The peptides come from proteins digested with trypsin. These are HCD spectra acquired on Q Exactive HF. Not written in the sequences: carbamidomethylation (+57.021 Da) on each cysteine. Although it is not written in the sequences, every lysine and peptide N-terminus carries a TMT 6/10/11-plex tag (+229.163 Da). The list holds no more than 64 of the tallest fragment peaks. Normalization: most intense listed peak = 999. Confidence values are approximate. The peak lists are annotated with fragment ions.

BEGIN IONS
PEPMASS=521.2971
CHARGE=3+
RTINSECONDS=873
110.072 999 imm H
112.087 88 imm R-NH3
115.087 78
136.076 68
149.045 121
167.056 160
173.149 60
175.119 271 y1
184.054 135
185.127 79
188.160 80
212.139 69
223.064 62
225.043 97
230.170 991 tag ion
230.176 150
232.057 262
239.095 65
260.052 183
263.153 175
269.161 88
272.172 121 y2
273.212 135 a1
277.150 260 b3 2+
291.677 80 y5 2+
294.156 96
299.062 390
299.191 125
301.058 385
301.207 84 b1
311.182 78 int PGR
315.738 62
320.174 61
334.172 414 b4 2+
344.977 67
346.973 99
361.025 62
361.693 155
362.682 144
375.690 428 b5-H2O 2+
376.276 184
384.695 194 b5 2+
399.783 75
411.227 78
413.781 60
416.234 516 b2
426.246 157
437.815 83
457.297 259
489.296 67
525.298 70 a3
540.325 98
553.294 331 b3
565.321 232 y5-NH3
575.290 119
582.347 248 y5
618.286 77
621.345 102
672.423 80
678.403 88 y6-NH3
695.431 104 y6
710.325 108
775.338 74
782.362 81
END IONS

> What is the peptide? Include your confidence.
* ADHNTVLPGRPR	99%

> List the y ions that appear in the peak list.
y1, y2, y5 and y6.